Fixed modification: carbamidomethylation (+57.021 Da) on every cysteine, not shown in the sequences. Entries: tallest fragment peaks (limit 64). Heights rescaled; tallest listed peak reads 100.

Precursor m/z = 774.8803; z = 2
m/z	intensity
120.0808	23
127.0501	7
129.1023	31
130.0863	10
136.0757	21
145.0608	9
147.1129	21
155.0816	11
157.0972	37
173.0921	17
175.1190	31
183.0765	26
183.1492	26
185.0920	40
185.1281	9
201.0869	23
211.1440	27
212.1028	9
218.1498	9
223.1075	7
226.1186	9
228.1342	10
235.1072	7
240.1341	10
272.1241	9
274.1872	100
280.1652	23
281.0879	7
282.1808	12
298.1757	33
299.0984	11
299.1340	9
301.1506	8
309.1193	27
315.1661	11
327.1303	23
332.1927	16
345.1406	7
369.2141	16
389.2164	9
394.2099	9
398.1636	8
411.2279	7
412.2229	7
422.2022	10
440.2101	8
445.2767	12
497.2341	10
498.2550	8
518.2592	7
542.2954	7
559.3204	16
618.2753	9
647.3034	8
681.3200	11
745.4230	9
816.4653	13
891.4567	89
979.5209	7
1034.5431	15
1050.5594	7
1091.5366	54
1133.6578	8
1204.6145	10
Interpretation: EAGSLGE(me)PLYEDVR
ID confidence: strong
Modified residues: methylation on E7
Monoisotopic mass: 1547.7468 Da
Matched intensity: 49%
Source protein: Pyruvate ferredoxin/flavodoxin oxidoreductase family protein (TDE_0665, Q73PY0)
Protein positions: 334-347
Explained peaks:
| m/z | ion |
|---|---|
| 175.1190 | y1 |
| 274.1872 | y2 |
| 389.2164 | y3 |
| 518.2592 | y4 |
| 681.3200 | y5 |
| 891.4567 | y7 |
| 1091.5366 | y9 |
| 1204.6145 | y10 |
| 201.0869 | b2 |
| 345.1406 | b4 |
| 183.0765 | b2-H2O |
| 327.1303 | b4-H2O |
| 440.2101 | b5-H2O |
| 497.2341 | b6-H2O |
| 173.0921 | a2 |
| 127.0501 | int GS-H2O |
| 145.0608 | int GS |
| 183.1492 | int PL-CO |
| 211.1440 | int PL |
| 315.1661 | int GSLG |
| 618.2753 | int PLYED |
| 136.0757 | Y immonium |

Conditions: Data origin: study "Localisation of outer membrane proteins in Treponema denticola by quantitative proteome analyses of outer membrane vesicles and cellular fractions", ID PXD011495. The origin of the sample is Treponema denticola ATCC 35405. Recorded for this sample: strain: ATCC 35405. Protease used: trypsin. Recorded on Q Exactive.